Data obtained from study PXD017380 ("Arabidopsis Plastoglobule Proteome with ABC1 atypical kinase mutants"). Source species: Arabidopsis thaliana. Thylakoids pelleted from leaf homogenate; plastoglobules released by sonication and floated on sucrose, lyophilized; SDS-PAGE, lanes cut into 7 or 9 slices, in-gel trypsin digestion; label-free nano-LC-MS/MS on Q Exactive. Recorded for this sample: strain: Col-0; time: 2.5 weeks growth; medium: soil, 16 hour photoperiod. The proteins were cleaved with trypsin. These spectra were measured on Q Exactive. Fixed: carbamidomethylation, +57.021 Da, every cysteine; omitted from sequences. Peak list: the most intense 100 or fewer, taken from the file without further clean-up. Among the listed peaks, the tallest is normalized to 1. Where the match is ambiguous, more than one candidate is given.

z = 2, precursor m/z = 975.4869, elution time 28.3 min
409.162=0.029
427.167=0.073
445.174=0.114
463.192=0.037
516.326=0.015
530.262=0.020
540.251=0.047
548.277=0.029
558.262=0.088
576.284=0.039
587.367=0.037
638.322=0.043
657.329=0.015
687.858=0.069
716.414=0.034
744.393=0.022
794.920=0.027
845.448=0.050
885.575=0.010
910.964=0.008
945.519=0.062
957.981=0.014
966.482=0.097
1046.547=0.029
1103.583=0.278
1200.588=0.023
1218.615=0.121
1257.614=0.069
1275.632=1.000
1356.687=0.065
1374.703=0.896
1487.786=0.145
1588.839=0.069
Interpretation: EMTTIVGDGTTQEAVNKR
ID confidence: high, 99%
Formula: C79H136N24O31S; Precursor mass error: +3.5 ppm; Bond coverage: 13 of 17; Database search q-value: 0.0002; Observed mass: 1948.959 Da; Residues whose order the peaks leave open: T11-Q12, V15-R18
Peak assignments: 445.17: b4-H2O | 463.19: b4 | 516.33: y4 | 548.28: a5 | 558.26: b5-H2O | 576.28: b5 | 587.37: y5 | 638.32: y12^2 | 657.33: b6-H2O | 687.86: y13^2 | 716.41: y6 | 744.39: y14^2 | 794.92: y15^2 | 845.45: y16^2 | 910.96: y17^2 | 945.52: y8 | 966.48: prec-H2O^2 | 1046.55: y9 | 1103.58: y10 | 1200.59: y11-H2O | 1218.62: y11 | 1257.61: y12-H2O | 1275.63: y12 | 1356.69: y13-H2O | 1374.70: y13 | 1487.79: y14 | 1588.84: y15